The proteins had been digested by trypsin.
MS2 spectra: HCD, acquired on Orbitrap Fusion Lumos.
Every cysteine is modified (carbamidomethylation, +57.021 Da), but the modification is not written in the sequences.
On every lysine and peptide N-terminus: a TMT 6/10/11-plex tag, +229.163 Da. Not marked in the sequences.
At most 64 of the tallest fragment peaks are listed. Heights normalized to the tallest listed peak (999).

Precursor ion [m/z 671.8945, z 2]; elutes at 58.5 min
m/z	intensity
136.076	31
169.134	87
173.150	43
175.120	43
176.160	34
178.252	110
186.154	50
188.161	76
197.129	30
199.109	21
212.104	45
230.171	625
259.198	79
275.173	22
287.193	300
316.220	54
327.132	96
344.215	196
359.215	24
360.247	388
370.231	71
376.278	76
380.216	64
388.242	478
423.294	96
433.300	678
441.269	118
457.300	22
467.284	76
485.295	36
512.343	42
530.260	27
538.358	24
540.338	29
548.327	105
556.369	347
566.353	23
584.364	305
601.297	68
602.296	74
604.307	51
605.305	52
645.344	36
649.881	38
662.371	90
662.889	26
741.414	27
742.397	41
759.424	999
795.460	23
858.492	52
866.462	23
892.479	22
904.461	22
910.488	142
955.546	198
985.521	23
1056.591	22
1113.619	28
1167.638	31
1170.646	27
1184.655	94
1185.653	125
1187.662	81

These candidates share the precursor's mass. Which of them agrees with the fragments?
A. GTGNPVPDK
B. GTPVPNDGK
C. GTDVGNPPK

GTPVPNDGK, choice B. Matched b and y ion counts: 6 for A, 15 for B and 5 for C.

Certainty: 99%
Fragment matches:
* 376.278 = y1
* 433.300 = y2
* 548.327 = y3
* 662.371 = y4
* 759.424 = y5
* 380.216 = y5^2
* 858.492 = y6
* 955.546 = y7
* 1056.591 = y8
* 287.193 = b1
* 388.242 = b2
* 485.295 = b3
* 584.364 = b4
* 795.460 = b6
* 910.488 = b7
* 645.344 = y4-NH3
* 741.414 = y5-H2O
* 742.397 = y5-NH3
* 370.231 = b2-H2O
* 467.284 = b3-H2O
* 566.353 = b4-H2O
* 892.479 = b7-H2O
* 259.198 = a1
* 360.247 = a2
* 457.300 = a3
* 556.369 = a4
* 662.889 = precursor-H2O^2
* 169.134 = internal PV-CO
* 197.129 = internal PV
* 199.109 = internal TP
* 212.104 = internal PN
* 327.132 = internal PND
* 230.171 = cleaved tag